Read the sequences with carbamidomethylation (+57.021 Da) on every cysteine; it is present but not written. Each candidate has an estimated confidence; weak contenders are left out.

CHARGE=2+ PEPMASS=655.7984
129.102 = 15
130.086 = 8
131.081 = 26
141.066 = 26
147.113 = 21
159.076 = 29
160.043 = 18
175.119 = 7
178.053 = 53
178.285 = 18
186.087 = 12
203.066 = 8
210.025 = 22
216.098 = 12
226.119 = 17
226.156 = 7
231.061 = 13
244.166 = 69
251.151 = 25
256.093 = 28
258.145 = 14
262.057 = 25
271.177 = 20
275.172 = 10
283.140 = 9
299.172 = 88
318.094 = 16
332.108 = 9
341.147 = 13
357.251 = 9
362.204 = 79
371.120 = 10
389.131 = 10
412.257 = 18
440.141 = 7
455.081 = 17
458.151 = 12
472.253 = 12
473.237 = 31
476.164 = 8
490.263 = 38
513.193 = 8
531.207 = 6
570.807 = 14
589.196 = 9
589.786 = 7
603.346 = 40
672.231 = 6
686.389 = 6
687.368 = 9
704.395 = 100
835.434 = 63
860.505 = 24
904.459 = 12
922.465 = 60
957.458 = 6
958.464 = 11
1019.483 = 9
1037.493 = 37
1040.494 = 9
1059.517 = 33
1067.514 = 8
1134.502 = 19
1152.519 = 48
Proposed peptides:
1) GTDDSMTLQSQK (confident)
Calculated monoisotopic mass: 1309.5820 Da; Mass error: +0.2 ppm; Matched intensity: 59%; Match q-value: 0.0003
Peak assignments: 704.395 y6, 362.204 y3, 835.434 y7, 922.465 y8, 1152.519 y10, 603.346 y5, 490.263 y4, 1037.493 y9, 473.237 y4-NH3, 159.076 b2, 256.093 b3-H2O, 131.081 a2, 141.066 b2-H2O, 147.113 y1, 1134.502 y10-H2O, 318.094 internal DDS, 129.102 y1-H2O, 258.145 y2-NH3, 231.061 internal DD, 216.098 internal QS, 472.253 y4-H2O, 904.459 y8-H2O, 458.151 b5-H2O, 389.131 b4, 371.120 b4-H2O, 275.172 y2, 332.108 internal TDD, 687.368 y6-NH3, 589.196 b6-H2O, 1019.483 y9-H2O, 203.066 internal DS, 130.086 y1-NH3, 476.164 b5, 686.389 y6-H2O

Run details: Sample organism: Mus musculus. Enzyme: trypsin. The mass spectrometer was Orbitrap Fusion Lumos. The peak lists were processed by MaxQuant, which moves fragments of known charge to their 1+ m/z.